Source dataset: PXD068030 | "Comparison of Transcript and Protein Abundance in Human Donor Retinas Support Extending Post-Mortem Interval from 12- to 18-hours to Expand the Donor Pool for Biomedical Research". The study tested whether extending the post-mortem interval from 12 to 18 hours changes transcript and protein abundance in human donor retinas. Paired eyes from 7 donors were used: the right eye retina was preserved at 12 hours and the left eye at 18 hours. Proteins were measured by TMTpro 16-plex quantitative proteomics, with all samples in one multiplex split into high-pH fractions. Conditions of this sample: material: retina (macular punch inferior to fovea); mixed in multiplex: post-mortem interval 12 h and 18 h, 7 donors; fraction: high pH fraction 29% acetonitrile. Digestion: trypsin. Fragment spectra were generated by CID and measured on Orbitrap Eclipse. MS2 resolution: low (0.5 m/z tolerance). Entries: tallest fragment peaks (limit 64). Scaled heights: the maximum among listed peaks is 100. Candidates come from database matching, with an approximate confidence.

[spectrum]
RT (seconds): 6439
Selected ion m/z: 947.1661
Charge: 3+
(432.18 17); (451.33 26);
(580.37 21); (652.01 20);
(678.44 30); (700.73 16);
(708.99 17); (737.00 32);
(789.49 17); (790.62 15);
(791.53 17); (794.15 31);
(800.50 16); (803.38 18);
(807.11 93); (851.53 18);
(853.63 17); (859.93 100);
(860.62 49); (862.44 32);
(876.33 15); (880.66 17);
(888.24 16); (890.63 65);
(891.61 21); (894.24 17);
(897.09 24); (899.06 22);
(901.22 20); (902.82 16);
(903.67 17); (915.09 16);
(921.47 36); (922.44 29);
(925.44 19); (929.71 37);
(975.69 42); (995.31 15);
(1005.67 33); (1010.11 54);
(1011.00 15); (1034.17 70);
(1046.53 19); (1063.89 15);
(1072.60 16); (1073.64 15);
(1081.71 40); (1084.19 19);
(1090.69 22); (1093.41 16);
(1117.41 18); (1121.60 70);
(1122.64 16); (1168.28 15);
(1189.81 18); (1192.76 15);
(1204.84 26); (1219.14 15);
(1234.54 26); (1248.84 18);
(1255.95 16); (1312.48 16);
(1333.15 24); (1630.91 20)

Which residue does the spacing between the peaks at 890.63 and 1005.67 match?
Measured gap 115.04 versus residue mass 115.03: a match to aspartate (D).

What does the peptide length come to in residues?
23 residues.

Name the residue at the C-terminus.
That is arginine (R).

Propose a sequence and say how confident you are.
(tmtpro)-IFLLVDENGDGQLSLNEFVEGAR, probability 99%

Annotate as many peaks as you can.
432.18 = y4, 921.47 = y8, 1121.60 = y10, 1234.54 = y11, 853.63 = y16++, 975.69 = y18++, 791.53 = b4, 890.63 = b5, 1005.67 = b6, 1248.84 = b8, 803.38 = b12++, 859.93 = b13++, 903.67 = b14++, 1204.84 = b19++, 1333.15 = b22++, 789.49 = y7-H2O, 678.44 = b3 or y6, 1072.60 = b17-H2O++ or y20-H2O++, 1081.71 = y20++ or b17++, 891.61 = b5 isotope, 1122.64 = y10 isotope

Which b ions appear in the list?
b4, b5, b6, b8, b12, b13, b14, b19 and b22.